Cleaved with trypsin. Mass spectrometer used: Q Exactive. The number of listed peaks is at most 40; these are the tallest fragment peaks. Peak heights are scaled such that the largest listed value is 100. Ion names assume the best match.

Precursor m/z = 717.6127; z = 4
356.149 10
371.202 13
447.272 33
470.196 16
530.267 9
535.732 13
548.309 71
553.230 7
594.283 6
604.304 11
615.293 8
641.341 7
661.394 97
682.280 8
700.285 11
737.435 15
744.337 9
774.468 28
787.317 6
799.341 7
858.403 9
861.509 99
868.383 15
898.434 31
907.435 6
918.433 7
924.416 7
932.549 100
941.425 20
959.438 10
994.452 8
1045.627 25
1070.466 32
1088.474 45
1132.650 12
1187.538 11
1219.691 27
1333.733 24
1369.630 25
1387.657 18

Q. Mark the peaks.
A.
y5 548.309
y6 +I 661.394
y7 +L 774.468
y8 +S 861.509
y9 +A 932.549
y10 +L 1045.627
y11 +S 1132.650
y12 +S 1219.691
y13 +N 1333.733
b6 615.293
b7 +E 744.337
b9 +NT 959.438
b10 +E 1088.474
b11 +V 1187.538
b9-H2O 941.425
b10-H2O 1070.466
b13-H2O 1369.630

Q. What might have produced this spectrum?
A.
1. LSTSPEENTEVEAFNSSLASLITSVNK [very strong, 99%]

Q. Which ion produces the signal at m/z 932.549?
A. The peak at m/z 932.549 is y9: the last 9 residues (ASLITSVNK), charge 1+.